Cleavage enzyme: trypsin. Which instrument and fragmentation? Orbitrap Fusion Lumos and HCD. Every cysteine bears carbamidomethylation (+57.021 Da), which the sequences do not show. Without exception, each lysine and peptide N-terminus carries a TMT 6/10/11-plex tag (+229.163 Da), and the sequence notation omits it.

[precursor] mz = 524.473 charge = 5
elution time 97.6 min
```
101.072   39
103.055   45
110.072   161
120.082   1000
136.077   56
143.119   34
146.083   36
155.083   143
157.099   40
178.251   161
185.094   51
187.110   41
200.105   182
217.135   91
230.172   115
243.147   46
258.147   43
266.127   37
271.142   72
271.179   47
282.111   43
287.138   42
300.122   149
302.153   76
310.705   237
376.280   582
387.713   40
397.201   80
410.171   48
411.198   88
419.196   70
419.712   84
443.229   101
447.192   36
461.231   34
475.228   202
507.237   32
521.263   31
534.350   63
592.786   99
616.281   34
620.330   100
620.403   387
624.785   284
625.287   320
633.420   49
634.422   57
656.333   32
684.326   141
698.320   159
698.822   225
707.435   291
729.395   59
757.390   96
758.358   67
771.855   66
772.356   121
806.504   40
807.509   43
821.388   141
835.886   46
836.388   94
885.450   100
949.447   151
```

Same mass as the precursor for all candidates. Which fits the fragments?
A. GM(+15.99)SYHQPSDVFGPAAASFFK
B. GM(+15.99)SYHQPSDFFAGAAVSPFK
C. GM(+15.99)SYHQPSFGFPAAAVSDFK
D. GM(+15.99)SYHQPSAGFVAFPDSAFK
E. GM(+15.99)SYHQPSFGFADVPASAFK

Option: B; peptide: GM(+15.99)SYHQPSDFFAGAAVSPFK. In terms of matched b and y ions, the counts are 8 for A, 15 for B, 7 for C, 7 for D and 8 for E.

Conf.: confident, 99%
Peak labels:
- y1 +K, 376.280
- y3 +PF, 620.403
- y3++, 310.705
- y4 +S, 707.435
- y5 +V, 806.504
- b3 +GM(+15.99)S, 521.263
- b4 +Y, 684.326
- b5 +H, 821.388
- b5++, 411.198
- b6 +Q, 949.447
- b6++, 475.228
- b9++ +PSD, 624.785
- b10++ +F, 698.320
- b11++ +F, 771.855
- b13++ +AG, 835.886
- b4-CH4SO, 620.330
- b5-CH4SO, 757.390
- b6-CH4SO, 885.450
- a4, 656.333
- int. PS-CO, 157.099
- int. PS, 185.094
- int. VS, 187.110
- int. AGA, 200.105
- int. AVS, 258.147
- int. HQ, 266.127
- int. AGAA, 271.142
- int. PSD-H2O, 282.111
- int. PSD, 300.122
- int. PSDF, 447.192
- imm(Q), 101.072
- imm(H), 110.072
- imm(F), 120.082
- imm(Y), 136.077
- intact tag, 230.172
- b9++ M+1, 625.287
- b10++ M+1, 698.822
- b11++ M+1, 772.356